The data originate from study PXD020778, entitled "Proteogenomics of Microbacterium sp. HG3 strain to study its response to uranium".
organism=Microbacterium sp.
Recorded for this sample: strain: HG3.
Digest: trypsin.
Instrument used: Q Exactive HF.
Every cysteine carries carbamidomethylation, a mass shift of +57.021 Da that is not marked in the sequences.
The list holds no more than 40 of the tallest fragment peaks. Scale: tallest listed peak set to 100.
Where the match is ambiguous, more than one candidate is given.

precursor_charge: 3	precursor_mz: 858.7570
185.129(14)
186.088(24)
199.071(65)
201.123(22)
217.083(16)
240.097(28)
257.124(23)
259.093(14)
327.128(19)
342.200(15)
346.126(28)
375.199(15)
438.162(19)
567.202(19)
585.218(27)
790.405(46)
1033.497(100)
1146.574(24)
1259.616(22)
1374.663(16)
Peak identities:
  186.088 b2
  199.071 SE-H2O internal
  201.123 SL internal
  217.083 SE internal
  240.097 b3-NH3
  257.124 b3
  259.093 EE internal
  327.128 b4-NH3
  342.200 DLI internal
  346.126 SEE internal
  375.199 y3
  585.218 b6-NH3
  790.405 y7
  1033.497 y9
  1146.574 y10
Interpretation: QGASEELIGSLDDLINEASKEAER [90%]
Molecular formula: C106H176N30O44
Error: +1.4 ppm
Bond coverage: 6 of 23
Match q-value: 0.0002
Measured neutral mass: 2573.249 Da
Residues whose order the peaks leave open: Q1-G2, S4-L14, N16-E17, A18-E21, A22-R24